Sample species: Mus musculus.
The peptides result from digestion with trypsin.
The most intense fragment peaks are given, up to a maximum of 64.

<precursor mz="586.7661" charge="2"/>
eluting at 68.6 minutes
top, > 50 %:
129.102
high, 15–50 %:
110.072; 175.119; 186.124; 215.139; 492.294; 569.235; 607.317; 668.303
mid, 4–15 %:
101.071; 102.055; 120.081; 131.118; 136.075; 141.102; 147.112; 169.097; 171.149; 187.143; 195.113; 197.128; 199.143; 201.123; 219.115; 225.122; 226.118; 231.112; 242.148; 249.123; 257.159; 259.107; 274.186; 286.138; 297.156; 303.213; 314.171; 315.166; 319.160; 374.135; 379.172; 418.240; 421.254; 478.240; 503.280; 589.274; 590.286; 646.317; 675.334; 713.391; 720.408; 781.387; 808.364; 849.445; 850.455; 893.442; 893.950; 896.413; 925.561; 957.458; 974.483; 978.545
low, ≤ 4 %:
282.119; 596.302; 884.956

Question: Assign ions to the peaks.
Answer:
* 102.055 = a1
* 120.081 = immonium F
* 129.102 = y1-H2O
* 147.112 = y1
* 249.123 = a2
* 259.107 = b2-H2O
* 303.213 = y2
* 374.135 = b3-H2O
* 418.240 = y3
* 569.235 = y4
* 668.303 = y5
* 781.387 = y6
* 896.413 = y7

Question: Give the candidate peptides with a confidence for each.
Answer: EFDLVC(triox)DRK 90%

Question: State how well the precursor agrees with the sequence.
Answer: The theoretical m/z is 586.7662, which gives an error of -0.2 ppm.

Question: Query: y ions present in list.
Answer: y1, y2, y3, y4, y5, y6 and y7.

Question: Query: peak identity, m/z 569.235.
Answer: m/z 569.235 is assigned as y4, that is, the last 4 residues (CDRK), charge 1+.